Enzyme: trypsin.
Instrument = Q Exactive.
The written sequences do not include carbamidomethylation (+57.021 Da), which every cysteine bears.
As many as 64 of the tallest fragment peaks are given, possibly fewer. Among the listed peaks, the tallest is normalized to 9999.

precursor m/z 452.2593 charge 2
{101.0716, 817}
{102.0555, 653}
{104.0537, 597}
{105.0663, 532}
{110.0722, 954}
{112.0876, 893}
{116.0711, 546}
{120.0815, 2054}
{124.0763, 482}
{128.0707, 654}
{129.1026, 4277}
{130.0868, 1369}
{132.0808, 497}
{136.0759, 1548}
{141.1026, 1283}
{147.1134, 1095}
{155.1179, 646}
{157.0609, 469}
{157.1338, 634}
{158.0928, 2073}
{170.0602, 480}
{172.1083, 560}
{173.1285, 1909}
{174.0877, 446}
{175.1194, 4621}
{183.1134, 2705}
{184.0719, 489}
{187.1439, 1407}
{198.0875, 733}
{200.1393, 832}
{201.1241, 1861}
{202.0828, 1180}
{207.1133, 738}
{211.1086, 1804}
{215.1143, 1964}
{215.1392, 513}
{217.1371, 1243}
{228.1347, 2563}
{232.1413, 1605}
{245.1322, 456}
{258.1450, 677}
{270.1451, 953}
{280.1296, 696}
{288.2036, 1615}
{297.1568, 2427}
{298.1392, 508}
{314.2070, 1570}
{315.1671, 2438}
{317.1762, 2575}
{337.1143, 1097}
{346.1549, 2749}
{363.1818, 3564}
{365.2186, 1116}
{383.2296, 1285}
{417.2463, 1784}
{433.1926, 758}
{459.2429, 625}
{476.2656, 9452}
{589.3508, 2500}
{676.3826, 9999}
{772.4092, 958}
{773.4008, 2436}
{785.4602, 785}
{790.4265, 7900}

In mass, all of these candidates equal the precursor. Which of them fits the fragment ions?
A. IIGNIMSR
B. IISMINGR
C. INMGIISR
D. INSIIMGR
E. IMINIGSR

Candidate D: INSIIMGR.

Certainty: very strong
Peak labels: imm(M) 104.05, imm(R-NH3) 112.09, y1-NH3 158.09, internal-SI-CO 173.13, internal-NS-CO 174.09, y1 175.12, internal-SI-H2O 183.11, internal-NS-H2O 184.07, a2 200.14, internal-SI 201.12, internal-NS 202.08, b2-NH3 211.11, y2-NH3 215.11, internal-IM-CO 217.14, b2 228.13, y2 232.14, internal-IM 245.13, b3-H2O 297.16, b3-NH3 298.14, internal-SII 314.21, b3 315.17, y3-NH3 346.15, y3 363.18, y4-NH3 459.24, y4 476.27, y5 589.35, y6 676.38, y7-H2O 772.41, y7-NH3 773.40, y7 790.43